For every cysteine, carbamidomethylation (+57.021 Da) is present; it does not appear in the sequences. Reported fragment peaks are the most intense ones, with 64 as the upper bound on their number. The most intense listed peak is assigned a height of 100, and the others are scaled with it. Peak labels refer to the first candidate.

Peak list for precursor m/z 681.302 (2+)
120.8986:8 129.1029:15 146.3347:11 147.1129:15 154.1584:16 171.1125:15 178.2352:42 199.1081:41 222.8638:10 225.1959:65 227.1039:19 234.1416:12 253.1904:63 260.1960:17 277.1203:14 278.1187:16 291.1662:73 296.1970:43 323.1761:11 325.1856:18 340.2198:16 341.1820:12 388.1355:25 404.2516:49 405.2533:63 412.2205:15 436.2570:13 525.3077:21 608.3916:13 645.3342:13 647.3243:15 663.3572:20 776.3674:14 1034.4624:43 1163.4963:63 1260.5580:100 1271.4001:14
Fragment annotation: 129.10 [y1-H2O], 147.11 [y1], 171.11 [a2], 199.11 [b2], 260.20 [y2], 388.14 [internal EEE], 647.32 [y5], 776.37 [y6], 1034.46 [y8], 1163.50 [y9], 1260.56 [y10]
Best candidate: TPEEEEEEEIK
ID confidence: confident, 99%
Mods: none | Chemical formula: C56H88N12O27 | Calculated monoisotopic mass: 1360.5882 Da | Backbone bonds with an ion: 7 of 10 | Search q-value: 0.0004 | Observed mass: 1360.589 Da

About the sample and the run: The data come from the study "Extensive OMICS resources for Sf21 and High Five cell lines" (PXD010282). Organisms in this study: Spodoptera frugiperda and Trichoplusia ni. Sample details: strain: High Five; material: cells; extract: tryptic peptides, high pH reversed-phase prefractionated; method: MaxQuant Andromeda peak list, HCD FTMS. The enzyme used for digestion was trypsin. These are deconvoluted peaks, so an ion of higher charge, the precursor included, can appear at its 1+ m/z.